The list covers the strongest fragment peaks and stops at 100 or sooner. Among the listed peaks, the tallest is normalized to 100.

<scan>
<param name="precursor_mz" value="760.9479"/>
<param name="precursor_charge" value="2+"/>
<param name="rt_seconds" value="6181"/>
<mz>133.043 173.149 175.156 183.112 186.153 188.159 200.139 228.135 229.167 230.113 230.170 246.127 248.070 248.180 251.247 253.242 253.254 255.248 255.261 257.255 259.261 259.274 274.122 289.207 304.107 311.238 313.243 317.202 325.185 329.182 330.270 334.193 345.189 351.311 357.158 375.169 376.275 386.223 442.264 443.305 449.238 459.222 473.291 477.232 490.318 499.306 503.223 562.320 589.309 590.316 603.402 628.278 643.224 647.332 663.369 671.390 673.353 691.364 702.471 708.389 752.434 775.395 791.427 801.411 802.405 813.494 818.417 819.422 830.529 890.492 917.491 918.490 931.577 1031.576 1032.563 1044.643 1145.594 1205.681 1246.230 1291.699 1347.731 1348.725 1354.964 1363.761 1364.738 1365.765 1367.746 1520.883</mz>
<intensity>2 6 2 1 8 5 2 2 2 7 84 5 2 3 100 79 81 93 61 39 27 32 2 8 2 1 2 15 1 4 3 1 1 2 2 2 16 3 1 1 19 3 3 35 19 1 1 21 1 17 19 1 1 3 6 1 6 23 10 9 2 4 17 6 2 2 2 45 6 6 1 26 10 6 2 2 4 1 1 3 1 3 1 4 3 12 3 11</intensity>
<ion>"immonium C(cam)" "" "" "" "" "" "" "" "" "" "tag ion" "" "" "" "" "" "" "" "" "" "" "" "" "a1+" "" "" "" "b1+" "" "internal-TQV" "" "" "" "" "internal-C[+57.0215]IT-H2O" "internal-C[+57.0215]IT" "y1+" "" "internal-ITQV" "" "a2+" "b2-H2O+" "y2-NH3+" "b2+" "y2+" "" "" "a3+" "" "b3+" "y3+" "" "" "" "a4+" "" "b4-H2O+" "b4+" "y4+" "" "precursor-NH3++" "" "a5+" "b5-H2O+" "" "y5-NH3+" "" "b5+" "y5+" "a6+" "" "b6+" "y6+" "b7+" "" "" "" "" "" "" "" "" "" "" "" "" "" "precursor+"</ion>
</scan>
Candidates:
  [+229.1629]-SC[+57.0215]ITQVINK[+229.1629] (0.99)
Modifications: a TMT 6/10/11-plex tag on the N-terminus, carbamidomethylation on C2 and a TMT 6/10/11-plex tag on K9
Molecular formula: C60[13C]8H119N15[15N]2O19S
Monoisotopic mass: 1519.8798 Da
Precursor error: +1.0 ppm
Source protein: Uncharacterized protein (MGAL_10B058600, A0A8B6F3H4)
Taxon: Mytilus galloprovincialis
Residues the ladder does not order: none

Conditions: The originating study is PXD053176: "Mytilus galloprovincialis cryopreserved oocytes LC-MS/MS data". Sample source (organism): Mytilus galloprovincialis. Recorded for this sample: material: oocytes; multiplexed conditions: seawater control, DMSO 1.5 M, ethylene glycol 1.5 M, each cryoprotectant with flash freezing or monitored slow freezing; fraction: 7. Digestion was done with trypsin. MS used: LTQ Orbitrap Elite.